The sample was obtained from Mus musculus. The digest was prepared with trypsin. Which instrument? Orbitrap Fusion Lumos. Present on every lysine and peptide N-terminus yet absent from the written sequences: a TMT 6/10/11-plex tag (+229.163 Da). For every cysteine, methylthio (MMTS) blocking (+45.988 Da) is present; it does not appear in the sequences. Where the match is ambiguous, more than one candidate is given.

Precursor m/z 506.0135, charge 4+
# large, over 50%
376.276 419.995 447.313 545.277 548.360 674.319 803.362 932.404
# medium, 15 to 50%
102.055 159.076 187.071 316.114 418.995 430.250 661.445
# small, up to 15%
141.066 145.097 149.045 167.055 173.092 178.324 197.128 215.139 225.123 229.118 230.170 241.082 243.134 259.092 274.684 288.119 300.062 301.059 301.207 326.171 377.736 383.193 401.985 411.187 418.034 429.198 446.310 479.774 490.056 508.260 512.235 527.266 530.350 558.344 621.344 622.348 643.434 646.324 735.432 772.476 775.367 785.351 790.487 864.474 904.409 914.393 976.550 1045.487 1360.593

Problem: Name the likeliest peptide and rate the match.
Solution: AEDEEEIN(deam)AELTAK [0.90]

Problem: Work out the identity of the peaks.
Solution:
- 102.055: imm E
- 145.097: internal TA-CO
- 159.076: internal N(deam)A-CO
- 173.092: internal TA
- 187.071: internal N(deam)A
- 197.128: internal LT-H2O
- 215.139: internal LT
- 225.123: internal EI-H2O
- 229.118: internal IN(deam)
- 230.170: tag ion
- 241.082: internal EE-H2O
- 243.134: internal EI
- 259.092: internal EE
- 274.684: y3^2
- 301.207: b1
- 316.114: internal N(deam)AE
- 376.276: y1
- 429.198: internal EIN(deam)A
- 430.250: b2
- 447.313: y2
- 479.774: y7-H2O^2
- 527.266: b3-H2O
- 530.350: y3-H2O
- 545.277: b3
- 548.360: y3
- 643.434: y4-H2O
- 646.324: a4
- 661.445: y4
- 674.319: b4
- 772.476: y5-H2O
- 775.367: a5
- 785.351: b5-H2O
- 790.487: y5
- 803.362: b5
- 904.409: a6
- 914.393: b6-H2O
- 932.404: b6
- 976.550: y7
- 1045.487: b7
- 1360.593: b10